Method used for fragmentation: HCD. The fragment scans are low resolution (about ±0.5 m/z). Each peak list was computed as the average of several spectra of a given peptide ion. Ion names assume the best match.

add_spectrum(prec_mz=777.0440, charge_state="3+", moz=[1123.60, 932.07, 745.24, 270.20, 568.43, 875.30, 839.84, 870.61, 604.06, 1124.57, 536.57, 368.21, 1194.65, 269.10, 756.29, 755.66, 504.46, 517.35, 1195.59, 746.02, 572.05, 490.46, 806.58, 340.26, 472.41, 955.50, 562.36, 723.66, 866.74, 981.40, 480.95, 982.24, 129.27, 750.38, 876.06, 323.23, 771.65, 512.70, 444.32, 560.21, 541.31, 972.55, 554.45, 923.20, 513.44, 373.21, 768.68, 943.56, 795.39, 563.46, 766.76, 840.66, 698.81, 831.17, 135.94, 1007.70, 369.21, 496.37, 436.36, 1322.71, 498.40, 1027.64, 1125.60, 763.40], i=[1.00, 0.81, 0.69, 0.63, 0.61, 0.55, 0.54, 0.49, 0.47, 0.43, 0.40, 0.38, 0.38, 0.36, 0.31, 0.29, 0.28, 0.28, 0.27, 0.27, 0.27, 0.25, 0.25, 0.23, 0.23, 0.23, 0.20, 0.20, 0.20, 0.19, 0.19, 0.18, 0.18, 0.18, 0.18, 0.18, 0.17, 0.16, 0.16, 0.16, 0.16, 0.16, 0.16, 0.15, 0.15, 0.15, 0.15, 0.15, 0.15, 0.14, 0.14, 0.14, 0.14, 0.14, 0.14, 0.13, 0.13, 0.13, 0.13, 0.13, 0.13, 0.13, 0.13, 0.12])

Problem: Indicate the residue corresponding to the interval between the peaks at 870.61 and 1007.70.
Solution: They sit 137.09 apart, and that matches histidine (H) (residue mass 137.06).

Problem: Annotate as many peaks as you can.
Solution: y5 517.35; y7 +YD 795.39; y8 +C(+57.02) 955.50; y10 +PA 1123.60; y11 +A 1194.65; y12 +Q 1322.71; y18^2 981.40; b4 498.40; b5^2 +M(+15.99) 323.23; b8 +PGA 870.61; b9 +H 1007.70; b9^2 504.46; b10^2 +Q 568.43; b11^2 +A 604.06; y10^2 or y16^3 562.36; immonium Y 135.94; y10 iso1 1124.57; y11 iso1 1195.59

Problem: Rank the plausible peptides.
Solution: {"RVLEM(+15.99)PGAHQAPAC(+57.02)YDALSAR": "almost certain, 99%"}

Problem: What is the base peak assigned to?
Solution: Peak at m/z 1123.60, assigned y10: the last 10 residues (PACYDALSAR), charge 1+.